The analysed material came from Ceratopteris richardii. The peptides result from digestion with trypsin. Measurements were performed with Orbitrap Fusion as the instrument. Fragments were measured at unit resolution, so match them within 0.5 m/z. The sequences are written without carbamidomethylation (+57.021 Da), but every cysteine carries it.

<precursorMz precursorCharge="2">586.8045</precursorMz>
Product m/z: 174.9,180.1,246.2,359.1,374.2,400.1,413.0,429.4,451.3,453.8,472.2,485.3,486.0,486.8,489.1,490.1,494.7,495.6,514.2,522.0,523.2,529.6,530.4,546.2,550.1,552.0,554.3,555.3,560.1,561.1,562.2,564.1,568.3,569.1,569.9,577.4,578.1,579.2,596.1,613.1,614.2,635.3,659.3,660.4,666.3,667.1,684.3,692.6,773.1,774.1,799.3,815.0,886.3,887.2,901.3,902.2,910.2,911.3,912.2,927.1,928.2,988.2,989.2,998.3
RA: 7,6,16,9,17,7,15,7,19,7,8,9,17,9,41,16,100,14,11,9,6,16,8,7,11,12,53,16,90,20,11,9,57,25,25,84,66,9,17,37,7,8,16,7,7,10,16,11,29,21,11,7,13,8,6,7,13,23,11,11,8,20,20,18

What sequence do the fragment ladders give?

Precursor m/z 586.8045 at 2+ works out to 1171.594 Da neutral mass.

The y-ion series, read from the C-terminus, with a start of 19.018 (water plus a proton):
y1 174.9: +155.9 = R
y2 246.2: +71.3 = A
y3 374.2: +128.0 = K/Q
y4 489.1: +114.9 = D
y5 560.1: +71.0 = A
y6 659.3: +99.2 = V
y7 773.1: +113.8 = N
y8 901.3: +128.2 = K/Q
y9 988.2: +86.9 = S
Final y -> MH+: 184.4 = possibly A + L/I, or P + S

b series, N-terminal residue first, counted from a proton (1.007):
b(n) 400.1: +399.1 = an unresolved gap
b(n) 514.2: +114.1 = N
b(n) 613.1: +98.9 = V
b(n) 684.3: +71.2 = A
b(n) 799.3: +115.0 = D
b(n) 927.1: +127.8 = K/Q
b(n) 998.3: +71.2 = A
From the last b ion to the whole peptide (MH+, less water): 156.3 = R

Partial sequence: [184.4]S(K/Q)NVAD(K/Q)AR.

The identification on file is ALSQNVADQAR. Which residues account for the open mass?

184.4 = AL (calculated 184.121)
Its calculated mass is 1171.595 Da, and the precursor gives 1171.594.

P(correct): 99%
Peak assignments: y9 2+ (494.7); y5 (560.1); precursor-H2O 2+ (577.4); y4 (489.1); b6 (613.1); y7 (773.1); y9 (988.2); y5 M+1 (561.1); y8 2+ (451.3); b10 (998.3); y3 (374.2); b6-NH3 (596.1); b7 (684.3); y6 (659.3); y2 (246.2); y4 M+1 (490.1); b9-NH3 (910.2); b5 (514.2); b8 (799.3); b9 (927.1); b7-NH3 (667.1); b9 M+1 (928.2); y4-NH3 (472.2); y6 M+1 (660.4); y1 (174.9); b4 (400.1); b6 M+1 (614.2); b7-H2O (666.3); y8 (901.3)